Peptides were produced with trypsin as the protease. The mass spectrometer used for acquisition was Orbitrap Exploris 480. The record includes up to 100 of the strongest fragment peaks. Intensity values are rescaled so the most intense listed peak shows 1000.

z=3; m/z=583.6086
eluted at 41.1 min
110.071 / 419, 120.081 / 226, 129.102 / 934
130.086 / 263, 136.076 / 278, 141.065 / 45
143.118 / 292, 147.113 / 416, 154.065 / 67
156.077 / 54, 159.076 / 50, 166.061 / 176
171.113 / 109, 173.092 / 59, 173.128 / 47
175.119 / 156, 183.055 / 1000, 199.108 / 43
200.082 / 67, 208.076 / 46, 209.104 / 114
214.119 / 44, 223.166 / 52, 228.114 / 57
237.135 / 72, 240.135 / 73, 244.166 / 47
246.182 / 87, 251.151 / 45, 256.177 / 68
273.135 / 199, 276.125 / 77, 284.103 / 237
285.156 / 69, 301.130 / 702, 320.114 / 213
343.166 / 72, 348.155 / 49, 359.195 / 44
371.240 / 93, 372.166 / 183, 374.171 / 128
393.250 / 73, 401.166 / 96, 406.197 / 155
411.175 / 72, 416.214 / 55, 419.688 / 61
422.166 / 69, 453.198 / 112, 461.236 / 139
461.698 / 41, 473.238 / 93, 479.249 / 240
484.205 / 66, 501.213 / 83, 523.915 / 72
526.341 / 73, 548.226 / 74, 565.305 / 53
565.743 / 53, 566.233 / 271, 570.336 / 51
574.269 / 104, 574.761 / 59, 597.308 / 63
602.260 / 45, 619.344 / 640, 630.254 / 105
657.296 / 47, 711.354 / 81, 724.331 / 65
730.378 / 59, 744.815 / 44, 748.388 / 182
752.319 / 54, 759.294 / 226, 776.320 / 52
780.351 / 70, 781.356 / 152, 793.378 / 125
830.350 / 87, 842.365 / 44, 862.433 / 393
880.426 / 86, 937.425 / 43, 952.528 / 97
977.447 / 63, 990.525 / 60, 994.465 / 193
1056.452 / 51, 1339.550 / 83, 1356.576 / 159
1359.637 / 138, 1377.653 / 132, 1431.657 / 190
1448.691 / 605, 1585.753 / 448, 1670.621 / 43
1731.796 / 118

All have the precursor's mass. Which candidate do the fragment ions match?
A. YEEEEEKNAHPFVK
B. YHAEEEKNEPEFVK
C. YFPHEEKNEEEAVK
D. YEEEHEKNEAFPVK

Option B. Looking at matched b and y ions, we get 8 for A, 19 for B, 5 for C and 6 for D.

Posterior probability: 99%
Marked peaks: imm. H 110.071, imm. F 120.081, y_1-H2O 129.102, y_1-NH3 130.086, imm. Y 136.076, y_1 147.113, int HA 209.104, y_2 246.182, a_2 273.135, b_2 301.130, b_3 372.166, int PEF 374.171, y_3 393.250, int PEFV 473.238, b_4 501.213, b_9^2+ 565.743, a_5 602.260, y_5 619.344, b_5 630.254, y_6-H2O 730.378, y_6 748.388, b_12^2+ 752.319, b_6 759.294, y_13^2+ 793.378, y_7 862.433, y_8 990.525, b_11-NH3 1339.550, b_11 1356.576, y_11-H2O 1359.637, y_11 1377.653, y_12-NH3 1431.657, y_12 1448.691, y_13 1585.753